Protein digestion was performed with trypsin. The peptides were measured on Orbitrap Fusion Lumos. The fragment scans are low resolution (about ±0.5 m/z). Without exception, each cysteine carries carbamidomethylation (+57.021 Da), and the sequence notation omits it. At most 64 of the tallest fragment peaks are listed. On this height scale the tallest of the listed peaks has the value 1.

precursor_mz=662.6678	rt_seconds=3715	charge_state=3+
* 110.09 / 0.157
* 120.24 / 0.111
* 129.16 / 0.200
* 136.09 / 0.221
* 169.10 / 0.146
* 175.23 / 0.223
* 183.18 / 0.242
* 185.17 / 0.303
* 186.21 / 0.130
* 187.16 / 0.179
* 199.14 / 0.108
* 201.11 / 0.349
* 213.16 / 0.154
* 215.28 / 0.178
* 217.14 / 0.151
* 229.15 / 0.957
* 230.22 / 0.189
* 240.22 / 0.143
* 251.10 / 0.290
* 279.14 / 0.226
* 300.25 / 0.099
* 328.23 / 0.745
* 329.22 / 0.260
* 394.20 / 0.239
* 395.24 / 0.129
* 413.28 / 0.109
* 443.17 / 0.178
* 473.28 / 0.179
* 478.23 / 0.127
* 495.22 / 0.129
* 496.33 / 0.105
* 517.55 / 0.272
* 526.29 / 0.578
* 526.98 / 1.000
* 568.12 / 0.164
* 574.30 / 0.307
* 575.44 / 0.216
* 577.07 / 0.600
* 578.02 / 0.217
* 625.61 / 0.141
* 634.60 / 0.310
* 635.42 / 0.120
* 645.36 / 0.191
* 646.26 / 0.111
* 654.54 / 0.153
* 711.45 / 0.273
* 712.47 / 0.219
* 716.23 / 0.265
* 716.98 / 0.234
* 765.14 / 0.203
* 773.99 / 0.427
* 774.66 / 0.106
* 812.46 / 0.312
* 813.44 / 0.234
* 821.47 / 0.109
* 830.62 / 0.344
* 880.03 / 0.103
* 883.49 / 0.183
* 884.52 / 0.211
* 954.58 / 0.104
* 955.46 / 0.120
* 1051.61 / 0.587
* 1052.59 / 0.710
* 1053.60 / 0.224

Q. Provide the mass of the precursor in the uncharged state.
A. The value is 1984.982 Da, the product of (m/z − 1.00728) and 3.

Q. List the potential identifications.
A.
1. LDVLDYDTPAATHTGQIR	99%

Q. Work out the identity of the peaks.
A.
- imm H, 110.09
- imm Y, 136.09
- y1, 175.23
- a2, 201.11
- b2, 229.15
- a3, 300.25
- b3, 328.23
- a4, 413.28
- y4, 473.28
- y10++, 526.29
- y5, 574.30
- y11++, 577.07
- y12++, 634.60
- y6, 711.45
- y13++, 716.23
- y7, 812.46
- y8, 883.49
- y9, 954.58
- y10, 1051.61

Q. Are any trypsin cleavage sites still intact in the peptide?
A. Missed sites: 0.

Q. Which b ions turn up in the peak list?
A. b2 and b3.

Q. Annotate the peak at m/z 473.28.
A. The peak at m/z 473.28 belongs to y4, i.e. the last 4 residues (GQIR), charge 1+.